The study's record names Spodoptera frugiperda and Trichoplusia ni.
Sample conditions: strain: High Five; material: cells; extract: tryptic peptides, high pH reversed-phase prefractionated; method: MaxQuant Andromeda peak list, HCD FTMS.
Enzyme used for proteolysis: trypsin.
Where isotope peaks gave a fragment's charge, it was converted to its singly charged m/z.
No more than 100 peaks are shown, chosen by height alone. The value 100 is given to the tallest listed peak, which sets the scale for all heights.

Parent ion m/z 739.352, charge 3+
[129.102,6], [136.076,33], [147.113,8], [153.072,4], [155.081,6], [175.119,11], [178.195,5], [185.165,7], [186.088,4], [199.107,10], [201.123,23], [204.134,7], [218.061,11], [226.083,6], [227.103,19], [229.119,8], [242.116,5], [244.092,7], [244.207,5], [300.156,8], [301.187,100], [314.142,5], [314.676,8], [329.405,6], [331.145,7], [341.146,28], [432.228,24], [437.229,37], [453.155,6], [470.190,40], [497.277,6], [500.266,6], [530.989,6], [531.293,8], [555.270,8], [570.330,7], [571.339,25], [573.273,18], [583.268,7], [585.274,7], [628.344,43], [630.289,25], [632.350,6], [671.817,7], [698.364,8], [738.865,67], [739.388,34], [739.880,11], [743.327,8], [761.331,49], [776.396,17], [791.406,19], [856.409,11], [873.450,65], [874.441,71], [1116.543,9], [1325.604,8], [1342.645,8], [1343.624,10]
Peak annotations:
mz,ion
301.187,y3
873.450,y9
761.331,b7
470.190,int PENE
437.229,y9++
341.146,int PEN
630.289,b6
432.228,y4
201.123,int SI
227.103,int PE
573.273,int PGSSIM
776.396,y8
856.409,b8-H2O
218.061,b2
199.107,int PE-CO
1343.624,b12
1116.543,y11
1342.645,y13
1325.604,b12-H2O
147.113,y1
743.327,b7-H2O
300.156,int LGE
244.092,int EN
204.134,y2
331.145,b3
671.817,y13++
155.081,int PG
129.102,y1-H2O
632.350,y6
226.083,int EN-H2O
Peptide call: C[Carbamidomethyl]GLGELMLPENEPGSSIMPGK
ID confidence: 0.99
Mods: carbamidomethylation on C1
Molecular formula: C93H154N24O32S3
Bonds covered: 13 of 20
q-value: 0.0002